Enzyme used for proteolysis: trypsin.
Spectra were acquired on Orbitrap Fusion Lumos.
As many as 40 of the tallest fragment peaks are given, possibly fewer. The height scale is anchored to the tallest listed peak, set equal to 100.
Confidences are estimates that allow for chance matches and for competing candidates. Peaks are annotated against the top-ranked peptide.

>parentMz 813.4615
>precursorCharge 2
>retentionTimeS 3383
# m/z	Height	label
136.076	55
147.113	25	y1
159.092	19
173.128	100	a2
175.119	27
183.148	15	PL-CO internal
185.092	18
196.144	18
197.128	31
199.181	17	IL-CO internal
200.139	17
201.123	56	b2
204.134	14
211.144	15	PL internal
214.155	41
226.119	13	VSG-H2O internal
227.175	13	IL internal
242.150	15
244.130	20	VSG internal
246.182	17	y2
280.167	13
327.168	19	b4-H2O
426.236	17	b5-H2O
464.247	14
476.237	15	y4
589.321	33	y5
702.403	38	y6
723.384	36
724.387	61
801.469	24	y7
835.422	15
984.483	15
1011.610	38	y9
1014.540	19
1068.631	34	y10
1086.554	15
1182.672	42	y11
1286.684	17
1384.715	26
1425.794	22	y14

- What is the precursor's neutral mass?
  With 1.00728 as the proton mass, (m/z − 1.00728) × 2 = 1624.908 Da.

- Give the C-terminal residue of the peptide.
  It is lysine (K).

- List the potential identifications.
  TVSGVNGPLVILDN[Deamidated]VK
Reliability: very high, 98%